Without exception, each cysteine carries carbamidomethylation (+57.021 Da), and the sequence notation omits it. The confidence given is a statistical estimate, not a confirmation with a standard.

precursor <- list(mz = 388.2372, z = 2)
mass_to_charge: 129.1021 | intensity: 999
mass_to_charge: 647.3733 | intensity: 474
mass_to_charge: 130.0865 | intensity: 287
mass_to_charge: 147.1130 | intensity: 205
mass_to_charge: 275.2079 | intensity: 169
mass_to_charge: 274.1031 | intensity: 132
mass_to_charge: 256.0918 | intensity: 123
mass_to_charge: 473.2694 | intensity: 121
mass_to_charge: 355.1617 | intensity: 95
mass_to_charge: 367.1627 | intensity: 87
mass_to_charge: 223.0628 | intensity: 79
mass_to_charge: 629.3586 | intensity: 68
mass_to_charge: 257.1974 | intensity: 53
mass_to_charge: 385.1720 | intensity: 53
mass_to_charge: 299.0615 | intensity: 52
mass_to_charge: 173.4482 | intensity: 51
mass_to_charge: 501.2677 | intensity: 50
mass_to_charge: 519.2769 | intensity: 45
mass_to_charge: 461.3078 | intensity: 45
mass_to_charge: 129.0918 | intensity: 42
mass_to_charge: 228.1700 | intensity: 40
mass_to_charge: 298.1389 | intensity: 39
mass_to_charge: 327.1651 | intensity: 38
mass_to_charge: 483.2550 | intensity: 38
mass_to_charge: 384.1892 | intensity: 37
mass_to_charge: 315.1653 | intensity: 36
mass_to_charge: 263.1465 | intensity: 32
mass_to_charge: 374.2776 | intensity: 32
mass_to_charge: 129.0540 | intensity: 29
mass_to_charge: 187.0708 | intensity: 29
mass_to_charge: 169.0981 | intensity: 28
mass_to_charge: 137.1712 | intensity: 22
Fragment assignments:
- 129.1021: y1-H2O
- 647.3733: y6
- 130.0865: y1-NH3
- 147.1130: y1
- 275.2079: y2
- 274.1031: internal GES
- 256.0918: internal GES-H2O
- 473.2694: a5
- 629.3586: b6
- 257.1974: y2-H2O
- 385.1720: b4-NH3
- 501.2677: b5
- 461.3078: y4
- 228.1700: internal VK
- 298.1389: b3-NH3
- 483.2550: b5-H2O
- 384.1892: b4-H2O
- 315.1653: b3
- 374.2776: y3
- 187.0708: internal GE
- 169.0981: b2-NH3
Peptide call: KGESVKK [99%]
Calculated monoisotopic mass: 774.4600 Da
Error: -0.1 ppm
Share of listed intensity explained: 84%
Protein match: Poly(rC)-binding protein 2 (PCBP2, Q15366)
Position in protein: 32-38
Taxon: Homo sapiens
Measured neutral mass: 774.460 Da
Order not fixed by the main ion series: G2-E3

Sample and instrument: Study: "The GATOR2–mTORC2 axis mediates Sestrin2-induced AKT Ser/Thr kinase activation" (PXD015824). The analysed material came from Homo sapiens. Experimental condition: strain: HepG2; material: cell lysate; extract: anti-Flag pull-down; time: 24 h after adenovirus. Protein digestion was performed with trypsin. The instrument in this experiment was Orbitrap Fusion; ions were fragmented by HCD.